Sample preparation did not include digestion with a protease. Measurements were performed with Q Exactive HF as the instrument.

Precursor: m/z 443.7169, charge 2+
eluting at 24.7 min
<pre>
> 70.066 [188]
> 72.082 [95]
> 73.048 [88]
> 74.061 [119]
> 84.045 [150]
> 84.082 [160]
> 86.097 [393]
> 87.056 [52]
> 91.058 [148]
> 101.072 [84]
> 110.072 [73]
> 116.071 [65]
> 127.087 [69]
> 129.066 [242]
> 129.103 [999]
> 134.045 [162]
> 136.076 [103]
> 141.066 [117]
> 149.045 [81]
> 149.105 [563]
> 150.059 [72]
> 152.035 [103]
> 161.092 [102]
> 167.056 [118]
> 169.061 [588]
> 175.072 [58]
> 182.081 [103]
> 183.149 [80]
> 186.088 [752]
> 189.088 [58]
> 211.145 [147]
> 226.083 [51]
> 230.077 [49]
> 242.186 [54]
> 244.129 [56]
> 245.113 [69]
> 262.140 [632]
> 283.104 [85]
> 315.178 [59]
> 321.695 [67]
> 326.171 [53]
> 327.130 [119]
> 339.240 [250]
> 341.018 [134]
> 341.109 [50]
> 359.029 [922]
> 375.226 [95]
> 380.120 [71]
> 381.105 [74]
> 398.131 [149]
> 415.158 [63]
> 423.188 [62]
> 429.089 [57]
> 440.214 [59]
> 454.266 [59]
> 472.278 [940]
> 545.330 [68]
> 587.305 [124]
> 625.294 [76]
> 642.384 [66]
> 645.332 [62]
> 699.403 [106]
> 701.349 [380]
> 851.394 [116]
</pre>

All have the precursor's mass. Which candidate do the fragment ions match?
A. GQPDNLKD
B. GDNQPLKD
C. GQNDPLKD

C

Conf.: very high
Interpreted peaks: 134.045 -> y1 | 262.140 -> y2 | 375.226 -> y3 | 472.278 -> y4 | 587.305 -> y5 | 701.349 -> y6 | 186.088 -> b2 | 415.158 -> b4 | 625.294 -> b6 | 244.129 -> y2-H2O | 245.113 -> y2-NH3 | 454.266 -> y4-H2O | 169.061 -> b2-NH3 | 283.104 -> b3-NH3 | 398.131 -> b4-NH3 | 183.149 -> int. PL-CO | 211.145 -> int. PL | 230.077 -> int. ND | 242.186 -> int. LK | 326.171 -> int. DPL | 327.130 -> int. NDP | 339.240 -> int. PLK | 440.214 -> int. NDPL | 70.066 -> imm. P | 84.045 -> imm. Q-NH3 | 84.082 -> imm. K-NH3 | 86.097 -> imm. L/I | 87.056 -> imm. N | 101.072 -> imm. Q